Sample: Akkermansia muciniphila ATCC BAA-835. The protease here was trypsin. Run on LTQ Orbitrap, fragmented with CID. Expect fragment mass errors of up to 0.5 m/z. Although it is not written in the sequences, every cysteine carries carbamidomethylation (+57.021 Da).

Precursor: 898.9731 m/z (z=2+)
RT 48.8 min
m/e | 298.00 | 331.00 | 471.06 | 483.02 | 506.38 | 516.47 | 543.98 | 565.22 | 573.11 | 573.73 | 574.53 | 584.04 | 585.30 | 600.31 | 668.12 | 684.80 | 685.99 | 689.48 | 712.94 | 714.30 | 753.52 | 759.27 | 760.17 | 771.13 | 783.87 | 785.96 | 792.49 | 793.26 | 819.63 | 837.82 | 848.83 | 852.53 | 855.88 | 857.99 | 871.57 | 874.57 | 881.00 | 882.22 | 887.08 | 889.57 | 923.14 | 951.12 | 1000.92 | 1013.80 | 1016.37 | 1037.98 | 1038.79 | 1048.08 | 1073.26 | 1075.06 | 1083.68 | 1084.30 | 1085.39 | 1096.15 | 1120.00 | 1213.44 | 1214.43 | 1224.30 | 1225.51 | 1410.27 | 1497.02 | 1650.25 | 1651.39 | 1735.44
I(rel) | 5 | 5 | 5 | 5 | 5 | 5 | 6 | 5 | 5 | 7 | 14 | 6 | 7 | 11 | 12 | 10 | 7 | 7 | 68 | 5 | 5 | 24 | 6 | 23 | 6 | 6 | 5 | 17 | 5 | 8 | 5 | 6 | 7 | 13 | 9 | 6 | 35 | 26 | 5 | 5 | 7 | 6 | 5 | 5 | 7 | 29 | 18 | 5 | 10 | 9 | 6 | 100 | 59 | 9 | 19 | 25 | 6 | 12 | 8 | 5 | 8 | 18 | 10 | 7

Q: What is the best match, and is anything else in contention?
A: LIDELEPLDWPESIK
Conf.: high, 99%

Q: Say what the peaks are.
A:
mz,ion
471.06,b4
573.11,y5
584.04,b5
712.94,b6
759.27,y6
760.17,y6 M+1
785.96,y13++
923.14,b8
1084.30,y9
1085.39,y9 M+1
1213.44,y10
1214.43,y10 M+1
1224.30,b10

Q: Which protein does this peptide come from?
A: Leucine--tRNA ligase (leuS, B2UM29), residues 238 to 252.

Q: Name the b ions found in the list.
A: b4, b5, b6, b8 and b10.